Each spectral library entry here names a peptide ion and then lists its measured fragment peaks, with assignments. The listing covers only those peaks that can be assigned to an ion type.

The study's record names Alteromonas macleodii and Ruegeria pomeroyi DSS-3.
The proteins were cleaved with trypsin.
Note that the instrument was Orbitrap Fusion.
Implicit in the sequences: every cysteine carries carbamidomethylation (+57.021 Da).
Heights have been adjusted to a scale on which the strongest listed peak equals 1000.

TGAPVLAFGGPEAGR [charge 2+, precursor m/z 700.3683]
159.076 | 315 <b2>; 169.133 | 646 <internal PV-CO>; 175.119 | 190 <y1>; 197.128 | 546 <internal PV>; 201.087 | 61 <internal EA>; 212.103 | 75 <b3-H2O>; 227.102 | 74 <internal PE>; 230.113 | 167 <b3>; 232.140 | 80 <y2>; 268.164 | 86 <internal APV>
303.178 | 133 <y3>; 310.212 | 327 <internal PVL>; 327.165 | 107 <b4>; 381.249 | 188 <internal APVL>; 398.239 | 73 <a5>; 426.236 | 140 <b5>; 529.273 | 142 <y5>; 585.819 | 94 <y12^2+>; 586.298 | 229 <y6>; 643.315 | 723 <y7>
790.383 | 831 <y8>; 861.420 | 1000 <y9>; 974.503 | 769 <y10>; 1073.568 | 139 <y11>; 1170.630 | 244 <y12>
Confidence in the match: 0.99

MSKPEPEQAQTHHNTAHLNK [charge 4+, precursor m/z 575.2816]
191.085 | 219 <a2>; 198.124 | 138 <internal SK-H2O>; 199.108 | 691 <internal PE-CO>; 209.091 | 95 <internal PE-H2O>; 216.135 | 453 <internal SK>; 219.080 | 109 <b2>; 226.155 | 91 <internal KP>; 227.103 | 1000 <internal PE>; 239.114 | 117 <internal TH>; 244.130 | 107 <y2-NH3>
261.156 | 555 <y2>; 347.177 | 108 <b3>; 355.162 | 178 <internal PEQ>; 374.240 | 263 <y3>; 400.188 | 203 <b7^2+>; 453.201 | 126 <internal PEPE>; 467.747 | 157 <y8^2+>; 511.299 | 176 <y4>; 536.272 | 184 <y9^2+>; 555.258 | 236 <b5-H2O>
573.272 | 312 <b5>; 586.800 | 63 <y10^2+>; 641.824 | 137 <y11-H2O^2+>; 642.317 | 164 <y11-NH3^2+>; 651.322 | 188 <y17^3+>; 683.383 | 104 <y6>; 686.351 | 441 <y12^2+>; 694.016 | 107 <y18^3+>; 741.864 | 376 <y13-NH3^2+>; 750.378 | 174 <y13^2+>
797.422 | 290 <y7>; 799.365 | 201 <b7>; 805.886 | 106 <y14-H2O^2+>; 806.390 | 165 <y14-NH3^2+>; 814.897 | 131 <y14^2+>; 854.920 | 259 <y15-NH3^2+>; 863.424 | 626 <y15^2+>; 919.435 | 63 <y16-NH3^2+>; 934.492 | 274 <y8>; 967.964 | 152 <y17-NH3^2+>
976.471 | 323 <y17^2+>
Confidence in the match: 0.99

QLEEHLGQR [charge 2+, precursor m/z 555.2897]
158.093 | 178 <y1-NH3>; 175.119 | 595 <y1>; 214.155 | 375 <a2>; 224.140 | 169 <b2-H2O>; 225.123 | 186 <b2-NH3>; 305.674 | 257 <y5^2+>; 360.199 | 903 <y3>; 473.282 | 659 <y4>; 546.282 | 838 <p-H2O^2+>; 546.781 | 1000 <p-H2O^2+ 13C>
610.340 | 582 <y5>; 620.265 | 249 <b5-NH3>; 739.383 | 382 <y6>; 868.426 | 708 <y7>
Confidence in the match: 0.99

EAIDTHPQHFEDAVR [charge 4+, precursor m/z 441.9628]
158.092 | 134 <y1-NH3>; 171.113 | 180 <internal AV>; 173.092 | 153 <a2>; 175.119 | 768 <y1>; 183.076 | 271 <b2-H2O>; 201.123 | 207 <internal ID-CO>; 221.104 | 112 <internal TH-H2O>; 226.118 | 341 <internal PQ>; 229.118 | 142 <internal ID>; 235.119 | 136 <internal HP>
239.113 | 353 <internal TH>; 274.187 | 155 <y2>; 336.128 | 201 <internal DTH-H2O>; 345.224 | 611 <y3>; 354.140 | 276 <internal DTH>; 363.177 | 172 <internal HPQ>; 412.535 | 258 <y10^3+>; 437.215 | 498 <y7^2+>; 446.219 | 140 <y11^3+>; 460.251 | 554 <y4>
484.560 | 380 <y12^3+>; 492.238 | 190 <y8-H2O^2+>; 492.734 | 220 <y8-NH3^2+>; 506.236 | 169 <b9-H2O^2+>; 549.769 | 1000 <y9^2+>; 589.293 | 689 <y5>; 726.334 | 205 <y12^2+>; 736.361 | 736 <y6>; 873.419 | 564 <y7>; 1098.532 | 365 <y9>
Confidence in the match: 0.99

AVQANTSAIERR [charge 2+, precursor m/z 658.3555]
157.108 | 45 <y1-H2O>; 171.113 | 422 <b2>; 175.119 | 1000 <y1>; 200.103 | 181 <internal QA>; 228.134 | 151 <internal VQ>; 299.171 | 616 <b3>; 313.208 | 114 <y2-H2O>; 314.146 | 121 <internal QAN>; 314.190 | 81 <y2-NH3>; 331.219 | 696 <y2>
370.208 | 142 <b4>; 416.737 | 56 <y7^2+>; 443.234 | 122 <y3-NH3>; 465.245 | 45 <y8-NH3^2+>; 473.754 | 56 <y8^2+>; 509.276 | 123 <y9^2+>; 564.298 | 108 <y10-H2O^2+>; 564.793 | 397 <y10-NH3^2+>; 573.301 | 377 <y10^2+>; 622.838 | 120 <y11^2+>
627.354 | 149 <y5-NH3>; 644.380 | 81 <y5>; 649.353 | 522 <p-H2O^2+>; 649.850 | 688 <p-H2O^2+ 13C>; 714.389 | 290 <y6-NH3>; 731.411 | 122 <y6>; 815.438 | 235 <y7-NH3>; 832.455 | 131 <y7>; 929.480 | 408 <y8-NH3>; 946.506 | 170 <y8>
1000.519 | 446 <y9-NH3>; 1017.545 | 204 <y9>; 1128.578 | 220 <y10-NH3>; 1141.593 | 208 <b11>; 1145.601 | 43 <y10>
Confidence in the match: 0.99